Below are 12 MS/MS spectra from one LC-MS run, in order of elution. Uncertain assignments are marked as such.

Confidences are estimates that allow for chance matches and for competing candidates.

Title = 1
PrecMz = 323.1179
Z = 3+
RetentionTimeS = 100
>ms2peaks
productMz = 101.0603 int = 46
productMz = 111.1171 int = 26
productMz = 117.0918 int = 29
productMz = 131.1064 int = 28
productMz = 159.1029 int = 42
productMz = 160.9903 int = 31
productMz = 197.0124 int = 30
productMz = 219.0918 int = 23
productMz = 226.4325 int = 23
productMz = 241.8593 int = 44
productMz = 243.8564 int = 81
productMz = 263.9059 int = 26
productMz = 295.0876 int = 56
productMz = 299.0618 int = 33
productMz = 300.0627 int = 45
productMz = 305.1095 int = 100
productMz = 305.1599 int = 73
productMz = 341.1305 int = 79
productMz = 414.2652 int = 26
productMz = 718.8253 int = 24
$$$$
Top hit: unassigned
Measured neutral mass: 966.332 Da

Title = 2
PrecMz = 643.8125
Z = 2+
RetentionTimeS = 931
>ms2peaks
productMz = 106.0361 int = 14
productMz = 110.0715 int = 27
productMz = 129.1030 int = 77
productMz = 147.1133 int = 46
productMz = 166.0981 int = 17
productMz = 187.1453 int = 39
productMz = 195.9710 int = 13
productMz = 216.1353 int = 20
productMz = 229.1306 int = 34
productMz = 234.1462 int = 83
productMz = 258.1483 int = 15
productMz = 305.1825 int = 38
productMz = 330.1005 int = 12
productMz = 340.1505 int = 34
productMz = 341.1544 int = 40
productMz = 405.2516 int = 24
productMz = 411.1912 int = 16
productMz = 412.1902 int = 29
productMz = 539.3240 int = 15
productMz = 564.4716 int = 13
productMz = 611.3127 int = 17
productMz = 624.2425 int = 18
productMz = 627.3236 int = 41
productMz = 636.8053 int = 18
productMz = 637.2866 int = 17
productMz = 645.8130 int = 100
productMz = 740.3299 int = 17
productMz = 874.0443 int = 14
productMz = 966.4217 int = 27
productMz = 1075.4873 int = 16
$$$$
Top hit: unassigned
Measured neutral mass: 1285.610 Da

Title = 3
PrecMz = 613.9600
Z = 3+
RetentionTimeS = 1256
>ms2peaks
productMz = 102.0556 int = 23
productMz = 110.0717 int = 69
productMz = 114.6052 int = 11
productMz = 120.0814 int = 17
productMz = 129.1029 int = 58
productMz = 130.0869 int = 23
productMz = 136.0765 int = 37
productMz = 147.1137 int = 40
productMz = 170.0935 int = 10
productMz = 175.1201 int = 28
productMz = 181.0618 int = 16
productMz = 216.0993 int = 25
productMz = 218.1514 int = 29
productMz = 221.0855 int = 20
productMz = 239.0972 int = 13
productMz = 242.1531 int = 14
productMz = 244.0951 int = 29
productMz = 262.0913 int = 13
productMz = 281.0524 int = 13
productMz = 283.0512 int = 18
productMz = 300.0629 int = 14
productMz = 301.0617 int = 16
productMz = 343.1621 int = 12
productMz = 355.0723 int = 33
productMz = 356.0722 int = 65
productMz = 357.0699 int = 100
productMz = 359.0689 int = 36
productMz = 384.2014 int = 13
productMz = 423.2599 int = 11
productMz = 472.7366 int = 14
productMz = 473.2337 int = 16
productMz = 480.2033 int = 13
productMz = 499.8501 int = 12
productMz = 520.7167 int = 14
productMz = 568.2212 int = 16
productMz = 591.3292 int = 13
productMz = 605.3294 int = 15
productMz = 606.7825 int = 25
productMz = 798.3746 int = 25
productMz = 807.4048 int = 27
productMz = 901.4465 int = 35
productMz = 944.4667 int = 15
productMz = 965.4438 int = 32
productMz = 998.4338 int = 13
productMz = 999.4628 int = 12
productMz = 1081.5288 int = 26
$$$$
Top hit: no reliable match
Measured neutral mass: 1838.858 Da

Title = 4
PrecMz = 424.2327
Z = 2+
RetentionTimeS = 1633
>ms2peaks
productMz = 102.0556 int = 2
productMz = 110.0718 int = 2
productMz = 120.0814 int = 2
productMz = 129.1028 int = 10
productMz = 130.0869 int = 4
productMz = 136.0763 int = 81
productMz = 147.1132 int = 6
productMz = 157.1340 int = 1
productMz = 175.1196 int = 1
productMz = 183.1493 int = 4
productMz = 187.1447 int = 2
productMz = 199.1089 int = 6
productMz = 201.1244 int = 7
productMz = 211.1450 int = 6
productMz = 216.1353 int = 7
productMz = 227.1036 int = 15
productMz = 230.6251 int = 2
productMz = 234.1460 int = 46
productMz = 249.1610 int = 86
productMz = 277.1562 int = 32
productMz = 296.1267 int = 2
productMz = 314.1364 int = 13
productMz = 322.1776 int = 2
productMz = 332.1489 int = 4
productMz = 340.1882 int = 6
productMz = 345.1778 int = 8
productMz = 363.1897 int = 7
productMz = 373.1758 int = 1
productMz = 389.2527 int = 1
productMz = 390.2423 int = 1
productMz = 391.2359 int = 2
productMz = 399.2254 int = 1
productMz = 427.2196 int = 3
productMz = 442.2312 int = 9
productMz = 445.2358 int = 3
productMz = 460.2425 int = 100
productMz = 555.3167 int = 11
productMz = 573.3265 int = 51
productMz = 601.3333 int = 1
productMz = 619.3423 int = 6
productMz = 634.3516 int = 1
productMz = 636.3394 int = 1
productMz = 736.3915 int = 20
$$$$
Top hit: no reliable match
Measured neutral mass: 846.451 Da

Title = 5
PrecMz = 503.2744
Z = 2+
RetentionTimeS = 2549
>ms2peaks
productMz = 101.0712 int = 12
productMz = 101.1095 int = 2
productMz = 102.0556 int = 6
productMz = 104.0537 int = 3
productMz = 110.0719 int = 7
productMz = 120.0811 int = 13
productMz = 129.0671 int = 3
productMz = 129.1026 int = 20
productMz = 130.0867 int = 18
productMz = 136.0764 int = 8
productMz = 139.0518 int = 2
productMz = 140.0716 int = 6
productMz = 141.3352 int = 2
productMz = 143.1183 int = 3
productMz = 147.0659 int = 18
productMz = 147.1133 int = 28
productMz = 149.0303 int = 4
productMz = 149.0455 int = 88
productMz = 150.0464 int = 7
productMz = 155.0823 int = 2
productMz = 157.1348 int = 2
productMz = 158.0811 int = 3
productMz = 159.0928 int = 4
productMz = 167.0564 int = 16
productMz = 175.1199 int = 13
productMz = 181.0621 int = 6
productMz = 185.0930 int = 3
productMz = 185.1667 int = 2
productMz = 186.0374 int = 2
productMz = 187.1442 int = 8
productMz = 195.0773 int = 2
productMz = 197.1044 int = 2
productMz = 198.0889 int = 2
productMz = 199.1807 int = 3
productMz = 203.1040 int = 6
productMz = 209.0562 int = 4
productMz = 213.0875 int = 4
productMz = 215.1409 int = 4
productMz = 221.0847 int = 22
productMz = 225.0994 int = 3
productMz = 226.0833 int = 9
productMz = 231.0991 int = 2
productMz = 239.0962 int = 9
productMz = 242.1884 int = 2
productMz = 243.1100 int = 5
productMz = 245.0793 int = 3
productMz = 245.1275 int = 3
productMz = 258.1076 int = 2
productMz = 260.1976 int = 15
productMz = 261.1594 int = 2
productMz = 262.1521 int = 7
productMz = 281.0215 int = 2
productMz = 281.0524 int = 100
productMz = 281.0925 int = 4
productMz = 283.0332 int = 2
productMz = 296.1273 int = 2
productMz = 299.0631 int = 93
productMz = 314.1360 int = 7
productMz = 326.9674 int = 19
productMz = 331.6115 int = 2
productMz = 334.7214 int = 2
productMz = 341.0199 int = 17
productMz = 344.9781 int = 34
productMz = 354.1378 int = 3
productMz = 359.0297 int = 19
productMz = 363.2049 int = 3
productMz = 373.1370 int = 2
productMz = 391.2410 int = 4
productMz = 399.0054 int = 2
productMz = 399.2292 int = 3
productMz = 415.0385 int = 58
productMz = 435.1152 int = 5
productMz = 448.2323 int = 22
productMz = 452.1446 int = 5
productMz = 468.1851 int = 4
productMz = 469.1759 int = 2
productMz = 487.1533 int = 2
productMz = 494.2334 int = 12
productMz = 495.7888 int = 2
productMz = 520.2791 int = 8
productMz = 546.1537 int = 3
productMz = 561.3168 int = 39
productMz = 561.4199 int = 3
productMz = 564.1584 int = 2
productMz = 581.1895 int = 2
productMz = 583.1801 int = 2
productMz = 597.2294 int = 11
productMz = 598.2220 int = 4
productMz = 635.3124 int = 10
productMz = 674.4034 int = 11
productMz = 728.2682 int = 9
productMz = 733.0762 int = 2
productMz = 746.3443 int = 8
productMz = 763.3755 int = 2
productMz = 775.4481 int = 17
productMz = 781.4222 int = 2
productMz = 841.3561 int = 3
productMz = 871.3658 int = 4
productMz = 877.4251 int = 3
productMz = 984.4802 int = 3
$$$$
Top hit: ETTILWSR (0.90)
Modifications: none
Chemical formula: C45H72N12O14
Calculated monoisotopic mass: 1004.5291 Da
Measured neutral mass: 1004.534 Da
Assigned peaks: 175.1199: y_1, 262.1521: y_2, 448.2323: y_3, 561.3168: y_4, 674.4034: y_5, 775.4481: y_6, 231.0991: b_2, 245.1275: y_2-NH3, 213.0875: b_2-H2O, 314.1360: b_3-H2O, 102.0556: a_1, 203.1040: a_2, 159.0928: Imm-W

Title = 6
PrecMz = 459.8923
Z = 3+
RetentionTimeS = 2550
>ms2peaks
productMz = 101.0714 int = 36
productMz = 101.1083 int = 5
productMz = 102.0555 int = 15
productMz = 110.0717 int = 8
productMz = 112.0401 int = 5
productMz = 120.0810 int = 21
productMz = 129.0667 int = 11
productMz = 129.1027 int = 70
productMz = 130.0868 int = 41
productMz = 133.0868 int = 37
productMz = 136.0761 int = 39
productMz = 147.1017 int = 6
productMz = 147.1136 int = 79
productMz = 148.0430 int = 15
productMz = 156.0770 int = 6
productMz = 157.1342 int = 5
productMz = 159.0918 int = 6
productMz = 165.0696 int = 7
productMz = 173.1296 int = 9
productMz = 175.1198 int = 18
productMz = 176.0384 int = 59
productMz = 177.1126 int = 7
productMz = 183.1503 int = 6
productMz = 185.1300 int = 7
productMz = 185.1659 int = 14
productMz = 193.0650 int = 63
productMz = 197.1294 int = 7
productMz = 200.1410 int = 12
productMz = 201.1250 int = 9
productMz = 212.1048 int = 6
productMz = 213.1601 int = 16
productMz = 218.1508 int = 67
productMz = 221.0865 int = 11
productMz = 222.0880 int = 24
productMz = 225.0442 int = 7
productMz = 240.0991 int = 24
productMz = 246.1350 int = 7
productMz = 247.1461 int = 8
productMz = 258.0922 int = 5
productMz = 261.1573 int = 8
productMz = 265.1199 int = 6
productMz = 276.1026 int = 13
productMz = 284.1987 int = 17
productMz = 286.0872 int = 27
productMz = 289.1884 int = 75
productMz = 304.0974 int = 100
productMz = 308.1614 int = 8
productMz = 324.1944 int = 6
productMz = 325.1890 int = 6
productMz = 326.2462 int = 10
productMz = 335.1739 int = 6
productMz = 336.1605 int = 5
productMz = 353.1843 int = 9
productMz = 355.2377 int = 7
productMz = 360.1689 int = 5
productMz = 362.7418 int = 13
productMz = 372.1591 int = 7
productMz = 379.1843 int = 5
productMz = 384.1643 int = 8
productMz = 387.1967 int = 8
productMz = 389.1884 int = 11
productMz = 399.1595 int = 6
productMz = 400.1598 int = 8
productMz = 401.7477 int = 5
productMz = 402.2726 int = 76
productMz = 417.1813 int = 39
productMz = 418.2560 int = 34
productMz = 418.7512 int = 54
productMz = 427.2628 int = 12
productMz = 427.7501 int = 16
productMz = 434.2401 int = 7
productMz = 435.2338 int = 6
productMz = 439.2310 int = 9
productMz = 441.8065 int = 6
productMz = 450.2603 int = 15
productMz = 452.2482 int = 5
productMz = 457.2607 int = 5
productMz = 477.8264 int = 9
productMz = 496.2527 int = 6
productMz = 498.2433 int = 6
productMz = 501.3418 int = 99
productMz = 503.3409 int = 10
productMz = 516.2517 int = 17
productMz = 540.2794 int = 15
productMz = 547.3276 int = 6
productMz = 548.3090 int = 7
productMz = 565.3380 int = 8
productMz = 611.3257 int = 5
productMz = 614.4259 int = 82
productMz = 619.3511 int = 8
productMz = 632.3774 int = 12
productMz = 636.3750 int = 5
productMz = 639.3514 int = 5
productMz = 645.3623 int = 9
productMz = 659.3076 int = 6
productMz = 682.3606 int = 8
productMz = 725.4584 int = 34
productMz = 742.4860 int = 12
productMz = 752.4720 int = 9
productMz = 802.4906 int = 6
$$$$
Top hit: no peptide assigned
Measured neutral mass: 1376.655 Da

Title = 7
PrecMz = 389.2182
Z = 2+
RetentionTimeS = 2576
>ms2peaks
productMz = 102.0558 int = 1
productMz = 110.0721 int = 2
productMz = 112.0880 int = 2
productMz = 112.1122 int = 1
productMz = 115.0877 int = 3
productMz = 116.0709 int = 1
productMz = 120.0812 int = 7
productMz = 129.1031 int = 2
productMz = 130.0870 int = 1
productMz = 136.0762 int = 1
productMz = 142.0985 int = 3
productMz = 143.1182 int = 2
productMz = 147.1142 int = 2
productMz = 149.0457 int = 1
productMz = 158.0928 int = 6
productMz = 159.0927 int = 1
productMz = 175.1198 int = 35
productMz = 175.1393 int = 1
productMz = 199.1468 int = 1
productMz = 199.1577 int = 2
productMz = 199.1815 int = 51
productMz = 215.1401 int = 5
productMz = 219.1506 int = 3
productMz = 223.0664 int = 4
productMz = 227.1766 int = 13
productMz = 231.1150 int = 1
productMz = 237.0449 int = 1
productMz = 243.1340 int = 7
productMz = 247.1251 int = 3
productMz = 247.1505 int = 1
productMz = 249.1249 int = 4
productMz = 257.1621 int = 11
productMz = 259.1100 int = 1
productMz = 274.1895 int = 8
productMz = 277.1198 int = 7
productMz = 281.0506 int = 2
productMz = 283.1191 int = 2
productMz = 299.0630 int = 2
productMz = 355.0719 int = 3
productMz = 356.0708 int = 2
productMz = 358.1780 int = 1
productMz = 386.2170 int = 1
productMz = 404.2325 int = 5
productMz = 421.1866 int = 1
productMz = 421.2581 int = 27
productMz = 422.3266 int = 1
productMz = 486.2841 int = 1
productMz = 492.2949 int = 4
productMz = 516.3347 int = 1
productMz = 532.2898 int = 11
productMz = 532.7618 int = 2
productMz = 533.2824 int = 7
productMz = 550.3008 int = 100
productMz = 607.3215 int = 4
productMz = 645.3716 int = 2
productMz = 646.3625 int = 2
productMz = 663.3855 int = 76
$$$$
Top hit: unknown
Measured neutral mass: 776.422 Da

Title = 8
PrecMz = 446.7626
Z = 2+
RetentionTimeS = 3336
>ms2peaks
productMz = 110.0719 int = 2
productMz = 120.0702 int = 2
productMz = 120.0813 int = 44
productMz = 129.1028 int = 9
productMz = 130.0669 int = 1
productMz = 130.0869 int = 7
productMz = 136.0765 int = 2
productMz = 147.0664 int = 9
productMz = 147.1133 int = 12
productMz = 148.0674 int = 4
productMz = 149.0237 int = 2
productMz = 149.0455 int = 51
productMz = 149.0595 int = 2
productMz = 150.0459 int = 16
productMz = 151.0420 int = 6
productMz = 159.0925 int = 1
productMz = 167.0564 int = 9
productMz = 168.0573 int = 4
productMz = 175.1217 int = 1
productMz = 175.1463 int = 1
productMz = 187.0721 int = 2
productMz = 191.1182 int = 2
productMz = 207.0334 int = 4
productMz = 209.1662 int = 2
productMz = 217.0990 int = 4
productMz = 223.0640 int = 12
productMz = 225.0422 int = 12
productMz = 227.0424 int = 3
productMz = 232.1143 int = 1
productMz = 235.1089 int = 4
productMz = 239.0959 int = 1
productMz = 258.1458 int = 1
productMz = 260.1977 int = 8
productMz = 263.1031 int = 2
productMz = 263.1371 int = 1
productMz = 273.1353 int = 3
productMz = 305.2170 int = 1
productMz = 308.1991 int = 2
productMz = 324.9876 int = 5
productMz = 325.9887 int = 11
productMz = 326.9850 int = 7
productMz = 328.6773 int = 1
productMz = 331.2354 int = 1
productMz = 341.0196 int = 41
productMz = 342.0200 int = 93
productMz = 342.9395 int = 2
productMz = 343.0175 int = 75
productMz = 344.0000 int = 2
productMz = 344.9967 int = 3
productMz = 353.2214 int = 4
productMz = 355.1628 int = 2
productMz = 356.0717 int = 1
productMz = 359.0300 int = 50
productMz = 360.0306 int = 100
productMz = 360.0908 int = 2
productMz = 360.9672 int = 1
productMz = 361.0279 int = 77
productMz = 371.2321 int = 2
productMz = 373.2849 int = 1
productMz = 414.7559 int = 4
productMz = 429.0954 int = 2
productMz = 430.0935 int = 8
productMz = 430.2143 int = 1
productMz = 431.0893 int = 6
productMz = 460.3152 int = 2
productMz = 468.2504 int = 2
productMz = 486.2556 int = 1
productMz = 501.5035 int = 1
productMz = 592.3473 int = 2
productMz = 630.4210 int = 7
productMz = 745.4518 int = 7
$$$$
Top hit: KEVEFLK (0.25)
Measured neutral mass: 891.511 Da
Assigned peaks: 147.1133: y_1, 260.1977: y_2, 258.1458: b_2, 486.2556: b_4, 129.1028: y_1-H2O, 130.0869: y_1-NH3, 468.2504: b_4-H2O, 120.0813: Imm-F

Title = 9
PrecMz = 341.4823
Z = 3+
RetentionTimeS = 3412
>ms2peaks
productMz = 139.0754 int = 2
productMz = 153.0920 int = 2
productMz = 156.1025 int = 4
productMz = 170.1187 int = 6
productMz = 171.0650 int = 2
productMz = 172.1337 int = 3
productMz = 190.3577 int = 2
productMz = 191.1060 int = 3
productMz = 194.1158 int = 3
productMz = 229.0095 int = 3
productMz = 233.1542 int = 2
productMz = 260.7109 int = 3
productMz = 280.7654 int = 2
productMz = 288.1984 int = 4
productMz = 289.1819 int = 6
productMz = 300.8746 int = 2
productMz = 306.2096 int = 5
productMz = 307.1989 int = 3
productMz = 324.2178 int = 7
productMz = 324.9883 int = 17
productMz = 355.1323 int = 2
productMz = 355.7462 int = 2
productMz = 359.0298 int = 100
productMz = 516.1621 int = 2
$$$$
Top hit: unidentified
Measured neutral mass: 1021.425 Da

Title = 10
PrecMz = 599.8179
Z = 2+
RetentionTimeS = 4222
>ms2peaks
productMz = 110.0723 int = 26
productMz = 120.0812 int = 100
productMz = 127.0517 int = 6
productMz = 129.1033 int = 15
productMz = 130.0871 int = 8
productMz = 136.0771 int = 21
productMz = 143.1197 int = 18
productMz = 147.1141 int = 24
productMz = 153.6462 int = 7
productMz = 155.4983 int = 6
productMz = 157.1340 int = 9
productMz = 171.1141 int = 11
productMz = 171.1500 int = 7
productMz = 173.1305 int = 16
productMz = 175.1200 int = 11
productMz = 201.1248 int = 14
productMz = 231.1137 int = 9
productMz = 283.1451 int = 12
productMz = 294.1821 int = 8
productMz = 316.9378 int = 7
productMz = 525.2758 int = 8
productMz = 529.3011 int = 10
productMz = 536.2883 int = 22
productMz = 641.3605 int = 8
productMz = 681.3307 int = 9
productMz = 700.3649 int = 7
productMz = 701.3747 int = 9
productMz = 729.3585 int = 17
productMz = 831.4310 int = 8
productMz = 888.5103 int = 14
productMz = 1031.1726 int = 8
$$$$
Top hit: no reliable match
Measured neutral mass: 1197.621 Da

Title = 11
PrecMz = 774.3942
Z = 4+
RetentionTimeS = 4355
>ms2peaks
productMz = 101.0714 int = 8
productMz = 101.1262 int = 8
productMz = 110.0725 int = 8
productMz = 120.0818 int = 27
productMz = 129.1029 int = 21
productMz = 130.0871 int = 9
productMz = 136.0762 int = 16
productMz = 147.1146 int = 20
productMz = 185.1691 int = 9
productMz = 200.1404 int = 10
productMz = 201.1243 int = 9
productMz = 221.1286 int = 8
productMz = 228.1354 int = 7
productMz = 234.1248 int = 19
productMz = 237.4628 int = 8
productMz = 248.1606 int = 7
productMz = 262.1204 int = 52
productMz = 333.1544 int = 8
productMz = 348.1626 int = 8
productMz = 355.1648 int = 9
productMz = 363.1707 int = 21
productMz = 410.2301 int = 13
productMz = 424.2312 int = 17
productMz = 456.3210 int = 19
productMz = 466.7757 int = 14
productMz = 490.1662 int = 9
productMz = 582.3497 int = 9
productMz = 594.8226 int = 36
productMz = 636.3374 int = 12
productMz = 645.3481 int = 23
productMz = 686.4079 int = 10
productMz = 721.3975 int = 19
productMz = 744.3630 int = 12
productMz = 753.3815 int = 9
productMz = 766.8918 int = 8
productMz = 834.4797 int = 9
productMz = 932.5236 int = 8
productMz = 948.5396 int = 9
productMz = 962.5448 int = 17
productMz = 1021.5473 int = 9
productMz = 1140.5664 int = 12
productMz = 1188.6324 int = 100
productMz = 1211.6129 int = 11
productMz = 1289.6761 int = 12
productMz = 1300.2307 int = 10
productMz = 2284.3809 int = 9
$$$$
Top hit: no reliable match
Measured neutral mass: 3093.548 Da

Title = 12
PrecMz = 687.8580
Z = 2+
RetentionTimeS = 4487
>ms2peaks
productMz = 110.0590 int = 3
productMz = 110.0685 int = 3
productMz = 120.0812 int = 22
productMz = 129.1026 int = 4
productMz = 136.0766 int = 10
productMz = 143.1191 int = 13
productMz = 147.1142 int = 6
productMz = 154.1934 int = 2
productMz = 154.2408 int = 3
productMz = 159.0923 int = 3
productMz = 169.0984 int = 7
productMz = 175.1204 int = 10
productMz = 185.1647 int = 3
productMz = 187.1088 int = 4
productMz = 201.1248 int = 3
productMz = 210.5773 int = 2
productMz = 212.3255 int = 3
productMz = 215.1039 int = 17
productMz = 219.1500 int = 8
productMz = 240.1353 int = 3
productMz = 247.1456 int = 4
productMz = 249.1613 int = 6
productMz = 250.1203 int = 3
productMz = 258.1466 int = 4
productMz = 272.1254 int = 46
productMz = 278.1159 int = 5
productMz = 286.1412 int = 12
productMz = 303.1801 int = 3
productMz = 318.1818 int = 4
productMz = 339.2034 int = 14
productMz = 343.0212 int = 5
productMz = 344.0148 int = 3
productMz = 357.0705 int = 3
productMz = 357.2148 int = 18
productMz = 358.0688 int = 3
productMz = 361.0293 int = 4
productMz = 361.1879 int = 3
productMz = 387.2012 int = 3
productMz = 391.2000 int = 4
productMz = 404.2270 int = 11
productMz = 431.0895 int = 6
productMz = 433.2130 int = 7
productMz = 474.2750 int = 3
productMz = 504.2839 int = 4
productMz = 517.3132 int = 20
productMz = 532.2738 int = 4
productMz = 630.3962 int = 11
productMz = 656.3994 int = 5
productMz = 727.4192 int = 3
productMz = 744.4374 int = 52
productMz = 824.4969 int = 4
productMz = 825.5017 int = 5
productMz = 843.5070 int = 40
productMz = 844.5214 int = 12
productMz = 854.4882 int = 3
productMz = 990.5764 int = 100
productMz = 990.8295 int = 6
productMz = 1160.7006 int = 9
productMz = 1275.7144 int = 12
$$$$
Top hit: DVDSDVNVSRLR (0.35)
Measured neutral mass: 1373.701 Da
Assigned peaks: 175.1204: y_1, 630.3962: y_5, 744.4374: y_6, 843.5070: y_7, 215.1039: b_2, 727.4192: y_6-NH3, 825.5017: y_7-H2O, 187.1088: a_2

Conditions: Sample origin: Saccharomyces cerevisiae. Sample details: material: mitochondria; genotype: fmp40 deletion; method: Orbitrap Exploris 480, DDA positive mode. Digestion was done with trypsin. Which fragmentation method? HCD.